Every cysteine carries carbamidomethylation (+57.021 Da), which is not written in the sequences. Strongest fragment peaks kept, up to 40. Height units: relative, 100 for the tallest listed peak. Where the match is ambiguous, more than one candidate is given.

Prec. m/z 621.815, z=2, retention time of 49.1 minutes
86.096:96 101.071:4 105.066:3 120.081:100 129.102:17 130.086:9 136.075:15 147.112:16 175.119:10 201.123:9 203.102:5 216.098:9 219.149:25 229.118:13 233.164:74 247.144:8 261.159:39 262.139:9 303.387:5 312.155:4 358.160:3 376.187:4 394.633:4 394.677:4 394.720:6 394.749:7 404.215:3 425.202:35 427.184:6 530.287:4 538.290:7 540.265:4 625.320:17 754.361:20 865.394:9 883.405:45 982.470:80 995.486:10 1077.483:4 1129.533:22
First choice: IFVEESIYDK
Confidence in the match: 99%
Other possibilities: nothing close
Mods: none
Calculated mass: 1241.6180 Da
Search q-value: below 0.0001
Protein match: Putative aldehyde dehydrogenase (G4VN20)
Protein positions: 327-336
Organism: Schistosoma mansoni
Order not fixed by the main ion series: none
Interpreted peaks:
86.096 96 imm L/I
101.071 4 unknown
105.066 3 unknown
120.081 100 imm F
129.102 17 y1-H2O
130.086 9 y1-NH3
136.075 15 imm Y
147.112 16 y1
175.119 10 unknown
201.123 9 int(SI)
203.102 5 unknown
216.098 9 unknown
219.149 25 int(FV-CO)
229.118 13 int(VE)
233.164 74 a2
247.144 8 int(FV)
261.159 39 b2
262.139 9 y2
303.387 5 unknown
312.155 4 unknown
358.160 3 int(VEE)
376.187 4 int(FVE)
394.633 4 unknown
394.677 4 unknown
394.720 6 unknown
394.749 7 unknown
404.215 3 unknown
425.202 35 y3
427.184 6 unknown
530.287 4 unknown
538.290 7 y4
540.265 4 unknown
625.320 17 y5
754.361 20 y6
865.394 9 y7-H2O
883.405 45 y7
982.470 80 y8
995.486 10 unknown
1077.483 4 unknown
1129.533 22 y9

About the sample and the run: Species sampled: Schistosoma mansoni. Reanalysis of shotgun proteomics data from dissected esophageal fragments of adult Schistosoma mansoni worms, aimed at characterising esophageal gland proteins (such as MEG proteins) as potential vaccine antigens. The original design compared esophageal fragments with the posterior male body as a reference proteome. The protein sample was treated with trypsin for digestion. Source instrument: Q Exactive HF.